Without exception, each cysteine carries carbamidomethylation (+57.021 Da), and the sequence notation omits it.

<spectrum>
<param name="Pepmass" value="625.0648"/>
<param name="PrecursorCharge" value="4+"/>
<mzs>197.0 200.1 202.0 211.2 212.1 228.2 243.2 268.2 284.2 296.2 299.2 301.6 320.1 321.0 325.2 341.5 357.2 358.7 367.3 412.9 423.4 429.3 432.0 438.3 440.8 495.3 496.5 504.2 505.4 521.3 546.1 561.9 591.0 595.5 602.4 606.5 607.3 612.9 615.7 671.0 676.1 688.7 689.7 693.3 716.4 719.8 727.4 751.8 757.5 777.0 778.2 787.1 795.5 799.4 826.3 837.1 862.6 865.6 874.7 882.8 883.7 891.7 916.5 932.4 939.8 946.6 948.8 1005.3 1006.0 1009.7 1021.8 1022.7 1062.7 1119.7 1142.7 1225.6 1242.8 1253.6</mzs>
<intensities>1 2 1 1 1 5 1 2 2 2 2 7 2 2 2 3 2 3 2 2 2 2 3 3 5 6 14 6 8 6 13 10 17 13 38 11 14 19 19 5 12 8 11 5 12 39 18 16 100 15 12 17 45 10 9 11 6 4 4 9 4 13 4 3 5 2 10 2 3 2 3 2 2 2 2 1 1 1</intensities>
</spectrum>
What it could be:
1. ININEYDIHKDPESLNPMINK (0.99)
PTMs: none; Elemental formula: C109H173N29O36S; Share of listed intensity explained: 48%; Cleavages seen: 9 of 20; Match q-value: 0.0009; Species: Staphylococcus aureus; Neutral mass: 2496.230 Da; Stretches of unproven order: N4-D7, I8-H9, K10-E13, S14-L15, M18-K21
Fragment assignments: b2 (228.2), y5++ (301.6), y6++ (358.7), b4-NH3 (438.3), y4 (505.4), y14+++ (546.1), y5 (602.4), y12++ (693.3), y6 (716.4), y18+++ (719.8), y19+++ (757.5), y20+++ (795.5), b14-H2O++ or b14-NH3++ (826.3), b7 (862.6), b15-H2O++ or b15-NH3++ (882.8), b15++ (891.7), y8 (916.5), b16++ or y16-H2O++ (948.8)

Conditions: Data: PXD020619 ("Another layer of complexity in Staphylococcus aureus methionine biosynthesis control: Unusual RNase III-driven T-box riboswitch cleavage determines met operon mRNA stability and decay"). Organism(s): Staphylococcus aureus subsp. aureus str. Newman. The sample: strain: Newman; material: cells; medium: chemically defined medium without methionine; treatment: methionine addition after methionine deprivation; dose: 10 mM methionine. Proteins were digested with trypsin. MS2 resolution: low (0.5 m/z tolerance).